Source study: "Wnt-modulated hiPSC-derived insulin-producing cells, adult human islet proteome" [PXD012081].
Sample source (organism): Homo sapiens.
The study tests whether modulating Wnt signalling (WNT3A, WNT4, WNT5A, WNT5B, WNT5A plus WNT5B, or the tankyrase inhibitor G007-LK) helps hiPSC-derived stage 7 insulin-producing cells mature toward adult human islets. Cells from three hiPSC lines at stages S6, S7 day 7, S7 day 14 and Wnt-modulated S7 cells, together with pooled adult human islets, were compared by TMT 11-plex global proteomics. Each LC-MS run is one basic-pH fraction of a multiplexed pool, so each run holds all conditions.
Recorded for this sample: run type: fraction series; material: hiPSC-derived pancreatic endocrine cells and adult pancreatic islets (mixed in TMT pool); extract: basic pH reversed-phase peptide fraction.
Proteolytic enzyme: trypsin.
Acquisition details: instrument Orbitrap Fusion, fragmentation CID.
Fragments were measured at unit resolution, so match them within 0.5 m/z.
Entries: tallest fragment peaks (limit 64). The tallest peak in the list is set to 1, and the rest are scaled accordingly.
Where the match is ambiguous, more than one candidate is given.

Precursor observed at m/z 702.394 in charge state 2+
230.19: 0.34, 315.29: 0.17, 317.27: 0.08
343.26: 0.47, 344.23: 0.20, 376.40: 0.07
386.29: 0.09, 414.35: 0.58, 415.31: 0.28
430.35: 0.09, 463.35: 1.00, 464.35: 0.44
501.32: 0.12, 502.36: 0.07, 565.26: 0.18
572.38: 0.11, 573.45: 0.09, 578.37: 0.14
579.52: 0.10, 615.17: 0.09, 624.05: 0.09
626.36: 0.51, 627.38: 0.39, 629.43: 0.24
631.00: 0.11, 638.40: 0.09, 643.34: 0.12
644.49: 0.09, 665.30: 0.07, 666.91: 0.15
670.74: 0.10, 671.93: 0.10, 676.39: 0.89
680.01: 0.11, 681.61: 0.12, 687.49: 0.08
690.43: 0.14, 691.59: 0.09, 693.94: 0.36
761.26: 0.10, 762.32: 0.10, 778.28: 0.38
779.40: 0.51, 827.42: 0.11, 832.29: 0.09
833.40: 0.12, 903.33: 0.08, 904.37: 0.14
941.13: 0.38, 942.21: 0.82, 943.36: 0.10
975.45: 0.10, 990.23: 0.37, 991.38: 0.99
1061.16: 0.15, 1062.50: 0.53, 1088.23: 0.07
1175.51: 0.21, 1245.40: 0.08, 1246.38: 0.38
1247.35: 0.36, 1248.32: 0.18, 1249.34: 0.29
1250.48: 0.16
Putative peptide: [+229.1629]-LAPDAEDSK[+229.1629] (99%)
Modified residues: a TMT 6/10/11-plex tag on the N-terminus and a TMT 6/10/11-plex tag on K9 | Intensity explained: 26% | Source protein: Laminin subunit alpha-1 (LAMA1, P25391) | Residues: 2681-2689 | Taxon: Homo sapiens | Observed mass: 1402.773 Da
Annotation:
- a(1), 315.29
- b(1), 343.26
- y(1), 376.40
- a(2), 386.29
- b(2), 414.35
- y(2), 463.35
- y(3), 578.37
- b(4), 626.36
- y(4)-NH3, 690.43
- y(5), 778.28
- y(7), 990.23